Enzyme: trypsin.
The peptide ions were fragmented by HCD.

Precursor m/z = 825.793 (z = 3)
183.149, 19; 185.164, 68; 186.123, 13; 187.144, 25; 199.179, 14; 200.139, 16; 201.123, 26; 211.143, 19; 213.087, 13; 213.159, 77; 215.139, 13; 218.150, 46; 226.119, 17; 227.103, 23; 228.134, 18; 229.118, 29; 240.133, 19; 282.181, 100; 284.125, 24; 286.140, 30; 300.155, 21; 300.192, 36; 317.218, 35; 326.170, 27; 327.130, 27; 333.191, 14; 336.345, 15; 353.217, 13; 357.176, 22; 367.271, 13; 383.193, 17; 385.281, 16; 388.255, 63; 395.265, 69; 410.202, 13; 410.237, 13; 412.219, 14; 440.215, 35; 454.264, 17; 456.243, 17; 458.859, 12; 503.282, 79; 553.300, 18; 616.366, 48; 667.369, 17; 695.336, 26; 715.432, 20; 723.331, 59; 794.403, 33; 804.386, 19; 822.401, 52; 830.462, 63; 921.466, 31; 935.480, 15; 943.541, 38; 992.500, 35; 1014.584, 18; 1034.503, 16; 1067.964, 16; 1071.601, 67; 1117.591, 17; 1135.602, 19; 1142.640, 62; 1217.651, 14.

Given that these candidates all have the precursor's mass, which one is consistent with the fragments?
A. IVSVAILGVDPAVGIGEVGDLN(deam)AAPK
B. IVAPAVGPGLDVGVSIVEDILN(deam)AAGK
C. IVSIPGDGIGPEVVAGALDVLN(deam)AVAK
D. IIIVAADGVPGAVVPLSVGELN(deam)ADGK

IVSIPGDGIGPEVVAGALDVLN(deam)AVAK, candidate C.

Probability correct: 0.99
Peak labels:
m/z 183.149: int(IP-CO)
m/z 185.164: a(2)+
m/z 200.139: y(2)-H2O+
m/z 201.123: y(2)-NH3+
m/z 211.143: int(IP)
m/z 213.159: b(2)+
m/z 218.150: y(2)+
m/z 227.103: int(PE)
m/z 228.134: int(GIG)
m/z 229.118: int(EV)
m/z 282.181: b(3)-H2O+
m/z 284.125: int(GPE)
m/z 286.140: int(DGI)
m/z 300.155: int(ALD)
m/z 300.192: b(3)+
m/z 317.218: y(3)+
m/z 326.170: int(PEV)
m/z 327.130: int(PGDG)
m/z 357.176: int(GALD)
m/z 383.193: int(IPGD)
m/z 388.255: y(4)+
m/z 395.265: b(4)-H2O+
m/z 440.215: int(PGDGI)
m/z 503.282: y(5)+
m/z 553.300: int(PEVVAG)
m/z 616.366: y(6)+
m/z 715.432: y(7)+
m/z 830.462: y(8)+
m/z 943.541: y(9)+
m/z 1014.584: y(10)+
m/z 1071.601: y(11)+
m/z 1117.591: b(12)-H2O+
m/z 1135.602: b(12)+
m/z 1142.640: y(12)+